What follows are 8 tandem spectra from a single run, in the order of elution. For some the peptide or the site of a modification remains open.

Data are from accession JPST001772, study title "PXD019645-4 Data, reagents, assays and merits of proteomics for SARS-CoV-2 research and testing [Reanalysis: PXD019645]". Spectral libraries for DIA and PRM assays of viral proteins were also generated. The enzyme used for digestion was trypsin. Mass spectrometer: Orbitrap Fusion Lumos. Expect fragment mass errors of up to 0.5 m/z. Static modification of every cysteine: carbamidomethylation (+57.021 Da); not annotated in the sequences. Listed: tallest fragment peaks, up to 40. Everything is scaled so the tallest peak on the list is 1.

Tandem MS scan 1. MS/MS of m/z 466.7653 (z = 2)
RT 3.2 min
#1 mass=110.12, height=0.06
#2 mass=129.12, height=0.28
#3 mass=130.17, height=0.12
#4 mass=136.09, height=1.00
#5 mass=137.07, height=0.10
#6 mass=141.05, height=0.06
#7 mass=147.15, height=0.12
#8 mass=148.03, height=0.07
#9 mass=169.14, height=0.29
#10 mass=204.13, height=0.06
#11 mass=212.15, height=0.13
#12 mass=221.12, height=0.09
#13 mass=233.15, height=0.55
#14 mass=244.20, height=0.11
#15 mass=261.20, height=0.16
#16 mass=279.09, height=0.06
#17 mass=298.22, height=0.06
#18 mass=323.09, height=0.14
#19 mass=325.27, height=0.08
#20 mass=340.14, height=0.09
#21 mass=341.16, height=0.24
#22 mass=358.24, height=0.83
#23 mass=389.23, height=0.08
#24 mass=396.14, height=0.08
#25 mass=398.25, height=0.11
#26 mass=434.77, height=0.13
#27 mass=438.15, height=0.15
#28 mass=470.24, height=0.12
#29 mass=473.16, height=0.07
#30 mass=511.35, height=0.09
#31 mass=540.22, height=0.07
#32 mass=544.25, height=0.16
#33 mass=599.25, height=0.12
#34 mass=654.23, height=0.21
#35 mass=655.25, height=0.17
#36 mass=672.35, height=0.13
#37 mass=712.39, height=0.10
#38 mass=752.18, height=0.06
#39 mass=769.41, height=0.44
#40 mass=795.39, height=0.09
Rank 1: M[Oxidation]QLLLGGGK
Certainty: very weak
Next best: M[Oxidation]LQLLGGGK [very weak]
The peaks leave doubt about the order of one residue pair.
Fragment matches for the first candidate:
#1 mass=110.12, height=0.06 (none)
#2 mass=129.12, height=0.28 (y1-H2O)
#3 mass=130.17, height=0.12 (none)
#4 mass=136.09, height=1.00 (none)
#5 mass=137.07, height=0.10 (none)
#6 mass=141.05, height=0.06 (none)
#7 mass=147.15, height=0.12 (y1)
#8 mass=148.03, height=0.07 (none)
#9 mass=169.14, height=0.29 (none)
#10 mass=204.13, height=0.06 (y2)
#11 mass=212.15, height=0.13 (none)
#12 mass=221.12, height=0.09 (none)
#13 mass=233.15, height=0.55 (none)
#14 mass=244.20, height=0.11 (y3-NH3)
#15 mass=261.20, height=0.16 (y3)
#16 mass=279.09, height=0.06 (none)
#17 mass=298.22, height=0.06 (none)
#18 mass=323.09, height=0.14 (none)
#19 mass=325.27, height=0.08 (none)
#20 mass=340.14, height=0.09 (none)
#21 mass=341.16, height=0.24 (none)
#22 mass=358.24, height=0.83 (none)
#23 mass=389.23, height=0.08 (b3)
#24 mass=396.14, height=0.08 (none)
#25 mass=398.25, height=0.11 (none)
#26 mass=434.77, height=0.13 (none)
#27 mass=438.15, height=0.15 (none)
#28 mass=470.24, height=0.12 (none)
#29 mass=473.16, height=0.07 (none)
#30 mass=511.35, height=0.09 (none)
#31 mass=540.22, height=0.07 (none)
#32 mass=544.25, height=0.16 (y6)
#33 mass=599.25, height=0.12 (none)
#34 mass=654.23, height=0.21 (b6-H2O)
#35 mass=655.25, height=0.17 (none)
#36 mass=672.35, height=0.13 (b6)
#37 mass=712.39, height=0.10 (b7-NH3)
#38 mass=752.18, height=0.06 (none)
#39 mass=769.41, height=0.44 (b8-NH3)
#40 mass=795.39, height=0.09 (none)

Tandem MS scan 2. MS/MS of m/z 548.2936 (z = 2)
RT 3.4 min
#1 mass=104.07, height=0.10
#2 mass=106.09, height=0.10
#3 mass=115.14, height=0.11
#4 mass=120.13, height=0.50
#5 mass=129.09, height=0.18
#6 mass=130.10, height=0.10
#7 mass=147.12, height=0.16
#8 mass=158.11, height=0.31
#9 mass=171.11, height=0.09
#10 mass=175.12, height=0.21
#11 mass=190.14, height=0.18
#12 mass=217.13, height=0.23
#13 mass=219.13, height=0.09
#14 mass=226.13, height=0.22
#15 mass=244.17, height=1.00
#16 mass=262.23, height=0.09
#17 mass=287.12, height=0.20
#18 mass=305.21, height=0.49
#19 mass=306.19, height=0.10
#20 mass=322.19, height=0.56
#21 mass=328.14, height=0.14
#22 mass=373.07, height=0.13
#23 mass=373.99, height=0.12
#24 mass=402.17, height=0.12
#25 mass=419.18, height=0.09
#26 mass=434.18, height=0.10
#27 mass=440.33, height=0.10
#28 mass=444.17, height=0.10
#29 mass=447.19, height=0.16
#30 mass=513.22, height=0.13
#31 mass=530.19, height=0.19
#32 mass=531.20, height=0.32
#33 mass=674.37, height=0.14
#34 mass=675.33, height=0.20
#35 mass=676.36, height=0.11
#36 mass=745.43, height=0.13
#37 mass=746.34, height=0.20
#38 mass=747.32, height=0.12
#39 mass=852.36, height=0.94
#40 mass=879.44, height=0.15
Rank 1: unassigned

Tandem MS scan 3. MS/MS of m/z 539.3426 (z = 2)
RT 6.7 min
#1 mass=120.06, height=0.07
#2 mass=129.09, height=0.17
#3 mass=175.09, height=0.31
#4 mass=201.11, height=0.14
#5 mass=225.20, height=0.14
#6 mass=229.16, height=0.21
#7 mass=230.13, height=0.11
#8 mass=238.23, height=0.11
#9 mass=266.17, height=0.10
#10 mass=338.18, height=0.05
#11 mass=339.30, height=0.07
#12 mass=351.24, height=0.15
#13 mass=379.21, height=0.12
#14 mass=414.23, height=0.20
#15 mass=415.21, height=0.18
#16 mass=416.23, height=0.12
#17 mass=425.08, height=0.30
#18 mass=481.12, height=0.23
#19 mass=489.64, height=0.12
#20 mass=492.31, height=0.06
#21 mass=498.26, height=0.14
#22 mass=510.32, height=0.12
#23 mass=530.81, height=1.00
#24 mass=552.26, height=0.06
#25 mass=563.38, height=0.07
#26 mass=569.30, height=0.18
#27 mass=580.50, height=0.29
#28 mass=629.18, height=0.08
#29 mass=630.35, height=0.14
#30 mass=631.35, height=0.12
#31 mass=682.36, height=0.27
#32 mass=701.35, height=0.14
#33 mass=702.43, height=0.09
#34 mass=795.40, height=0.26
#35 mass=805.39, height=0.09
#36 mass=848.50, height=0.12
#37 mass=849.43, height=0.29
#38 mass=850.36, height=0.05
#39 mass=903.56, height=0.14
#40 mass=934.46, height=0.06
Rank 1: KTVKAVIYR
Certainty: weak
Next best: nothing close
Fragment matches:
#1 mass=120.06, height=0.07 (none)
#2 mass=129.09, height=0.17 (none)
#3 mass=175.09, height=0.31 (y1)
#4 mass=201.11, height=0.14 (none)
#5 mass=225.20, height=0.14 (none)
#6 mass=229.16, height=0.21 (b4²⁺)
#7 mass=230.13, height=0.11 (none)
#8 mass=238.23, height=0.11 (none)
#9 mass=266.17, height=0.10 (none)
#10 mass=338.18, height=0.05 (y2)
#11 mass=339.30, height=0.07 (none)
#12 mass=351.24, height=0.15 (none)
#13 mass=379.21, height=0.12 (none)
#14 mass=414.23, height=0.20 (none)
#15 mass=415.21, height=0.18 (none)
#16 mass=416.23, height=0.12 (none)
#17 mass=425.08, height=0.30 (y7²⁺)
#18 mass=481.12, height=0.23 (none)
#19 mass=489.64, height=0.12 (none)
#20 mass=492.31, height=0.06 (none)
#21 mass=498.26, height=0.14 (none)
#22 mass=510.32, height=0.12 (b5-H2O)
#23 mass=530.81, height=1.00 (precursor-H2O²⁺)
#24 mass=552.26, height=0.06 (none)
#25 mass=563.38, height=0.07 (none)
#26 mass=569.30, height=0.18 (none)
#27 mass=580.50, height=0.29 (none)
#28 mass=629.18, height=0.08 (none)
#29 mass=630.35, height=0.14 (none)
#30 mass=631.35, height=0.12 (none)
#31 mass=682.36, height=0.27 (none)
#32 mass=701.35, height=0.14 (none)
#33 mass=702.43, height=0.09 (none)
#34 mass=795.40, height=0.26 (none)
#35 mass=805.39, height=0.09 (none)
#36 mass=848.50, height=0.12 (y7)
#37 mass=849.43, height=0.29 (none)
#38 mass=850.36, height=0.05 (none)
#39 mass=903.56, height=0.14 (b8)
#40 mass=934.46, height=0.06 (none)

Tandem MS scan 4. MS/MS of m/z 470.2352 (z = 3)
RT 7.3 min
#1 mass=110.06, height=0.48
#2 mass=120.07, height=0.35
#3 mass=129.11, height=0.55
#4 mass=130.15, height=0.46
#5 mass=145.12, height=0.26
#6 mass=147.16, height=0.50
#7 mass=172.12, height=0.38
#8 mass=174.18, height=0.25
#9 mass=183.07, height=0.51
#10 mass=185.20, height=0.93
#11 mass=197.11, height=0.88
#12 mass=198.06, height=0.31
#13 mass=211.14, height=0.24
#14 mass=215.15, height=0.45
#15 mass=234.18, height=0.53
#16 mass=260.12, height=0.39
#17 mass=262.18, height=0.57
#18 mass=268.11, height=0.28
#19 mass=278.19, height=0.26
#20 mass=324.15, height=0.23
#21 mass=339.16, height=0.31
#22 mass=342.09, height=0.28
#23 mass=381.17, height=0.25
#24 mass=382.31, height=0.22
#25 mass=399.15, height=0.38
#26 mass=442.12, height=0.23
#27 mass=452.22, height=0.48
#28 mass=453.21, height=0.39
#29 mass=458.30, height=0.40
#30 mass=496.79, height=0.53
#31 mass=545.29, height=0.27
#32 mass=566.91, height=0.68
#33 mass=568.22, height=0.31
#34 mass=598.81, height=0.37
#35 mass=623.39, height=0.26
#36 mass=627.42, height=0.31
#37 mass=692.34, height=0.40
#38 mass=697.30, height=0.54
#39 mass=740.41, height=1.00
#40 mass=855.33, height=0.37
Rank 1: no reliable match

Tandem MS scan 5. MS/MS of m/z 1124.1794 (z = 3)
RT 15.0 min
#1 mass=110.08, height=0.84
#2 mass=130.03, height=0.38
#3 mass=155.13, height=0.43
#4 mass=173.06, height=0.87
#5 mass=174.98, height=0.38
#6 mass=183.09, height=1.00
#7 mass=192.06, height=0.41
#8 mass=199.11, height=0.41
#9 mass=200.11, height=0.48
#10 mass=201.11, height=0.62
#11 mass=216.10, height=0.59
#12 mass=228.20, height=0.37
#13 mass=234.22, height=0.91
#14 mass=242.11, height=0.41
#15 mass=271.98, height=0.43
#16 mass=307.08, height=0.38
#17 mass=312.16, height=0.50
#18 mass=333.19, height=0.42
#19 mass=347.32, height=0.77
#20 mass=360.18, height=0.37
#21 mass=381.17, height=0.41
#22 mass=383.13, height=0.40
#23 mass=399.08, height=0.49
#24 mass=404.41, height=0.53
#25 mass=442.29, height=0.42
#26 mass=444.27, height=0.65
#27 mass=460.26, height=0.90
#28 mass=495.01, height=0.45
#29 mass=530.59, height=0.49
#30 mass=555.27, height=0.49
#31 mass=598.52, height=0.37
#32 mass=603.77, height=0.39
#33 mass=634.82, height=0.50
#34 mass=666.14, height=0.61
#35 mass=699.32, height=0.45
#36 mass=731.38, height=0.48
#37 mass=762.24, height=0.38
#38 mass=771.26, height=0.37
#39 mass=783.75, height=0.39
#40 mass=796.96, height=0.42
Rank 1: unassigned

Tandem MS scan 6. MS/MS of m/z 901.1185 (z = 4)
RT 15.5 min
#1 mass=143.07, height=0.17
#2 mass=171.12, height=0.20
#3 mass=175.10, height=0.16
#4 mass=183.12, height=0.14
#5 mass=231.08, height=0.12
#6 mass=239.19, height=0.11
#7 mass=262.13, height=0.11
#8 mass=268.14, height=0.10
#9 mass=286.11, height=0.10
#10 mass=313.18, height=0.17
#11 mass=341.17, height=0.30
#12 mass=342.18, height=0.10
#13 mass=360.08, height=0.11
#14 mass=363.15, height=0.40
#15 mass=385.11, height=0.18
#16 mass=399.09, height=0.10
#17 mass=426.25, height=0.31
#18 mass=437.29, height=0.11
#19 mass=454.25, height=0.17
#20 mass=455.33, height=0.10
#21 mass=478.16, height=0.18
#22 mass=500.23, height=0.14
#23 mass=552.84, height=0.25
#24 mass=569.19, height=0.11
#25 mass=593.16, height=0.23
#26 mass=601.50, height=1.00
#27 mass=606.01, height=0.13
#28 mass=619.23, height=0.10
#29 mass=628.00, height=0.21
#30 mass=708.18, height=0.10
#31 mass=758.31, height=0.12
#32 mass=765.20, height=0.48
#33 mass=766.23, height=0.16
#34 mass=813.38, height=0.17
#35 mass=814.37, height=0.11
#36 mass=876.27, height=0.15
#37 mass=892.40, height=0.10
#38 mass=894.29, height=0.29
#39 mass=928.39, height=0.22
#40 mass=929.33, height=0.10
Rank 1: no peptide assigned

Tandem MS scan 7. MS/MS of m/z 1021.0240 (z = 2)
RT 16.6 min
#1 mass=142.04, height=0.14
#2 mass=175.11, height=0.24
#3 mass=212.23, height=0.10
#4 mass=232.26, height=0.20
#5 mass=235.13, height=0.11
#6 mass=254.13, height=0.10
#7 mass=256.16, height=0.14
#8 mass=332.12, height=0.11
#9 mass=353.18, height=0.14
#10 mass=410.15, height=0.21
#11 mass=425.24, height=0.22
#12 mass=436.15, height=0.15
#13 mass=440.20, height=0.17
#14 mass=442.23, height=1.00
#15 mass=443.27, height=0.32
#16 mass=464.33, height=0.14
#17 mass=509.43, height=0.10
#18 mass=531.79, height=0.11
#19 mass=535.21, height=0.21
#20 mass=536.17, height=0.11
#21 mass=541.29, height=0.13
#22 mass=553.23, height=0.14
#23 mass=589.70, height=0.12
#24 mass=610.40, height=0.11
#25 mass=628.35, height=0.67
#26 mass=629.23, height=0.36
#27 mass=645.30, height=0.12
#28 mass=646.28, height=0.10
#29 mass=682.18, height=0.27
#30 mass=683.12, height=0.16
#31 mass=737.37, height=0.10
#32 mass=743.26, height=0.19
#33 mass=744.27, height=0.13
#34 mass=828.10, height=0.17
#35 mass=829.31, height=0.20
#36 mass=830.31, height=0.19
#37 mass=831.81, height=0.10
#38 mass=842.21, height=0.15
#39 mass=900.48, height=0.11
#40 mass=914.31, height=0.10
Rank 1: no peptide assigned

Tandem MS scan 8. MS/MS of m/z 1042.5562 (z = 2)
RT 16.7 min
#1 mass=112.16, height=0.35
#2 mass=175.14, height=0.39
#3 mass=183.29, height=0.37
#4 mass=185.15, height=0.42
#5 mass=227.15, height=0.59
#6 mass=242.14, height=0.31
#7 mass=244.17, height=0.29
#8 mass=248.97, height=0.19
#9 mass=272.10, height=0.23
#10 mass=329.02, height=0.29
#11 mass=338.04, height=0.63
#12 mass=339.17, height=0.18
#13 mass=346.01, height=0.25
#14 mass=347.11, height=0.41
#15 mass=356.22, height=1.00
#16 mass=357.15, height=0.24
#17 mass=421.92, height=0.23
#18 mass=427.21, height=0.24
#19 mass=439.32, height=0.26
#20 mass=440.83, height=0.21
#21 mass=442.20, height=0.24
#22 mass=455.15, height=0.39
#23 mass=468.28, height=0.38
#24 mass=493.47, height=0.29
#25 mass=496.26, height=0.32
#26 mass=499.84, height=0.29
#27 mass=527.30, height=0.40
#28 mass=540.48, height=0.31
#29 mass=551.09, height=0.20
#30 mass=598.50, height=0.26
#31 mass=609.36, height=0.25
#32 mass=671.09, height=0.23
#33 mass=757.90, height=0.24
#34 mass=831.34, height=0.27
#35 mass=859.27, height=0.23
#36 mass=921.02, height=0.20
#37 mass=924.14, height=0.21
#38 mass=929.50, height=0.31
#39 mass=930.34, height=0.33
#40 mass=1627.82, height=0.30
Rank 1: not identified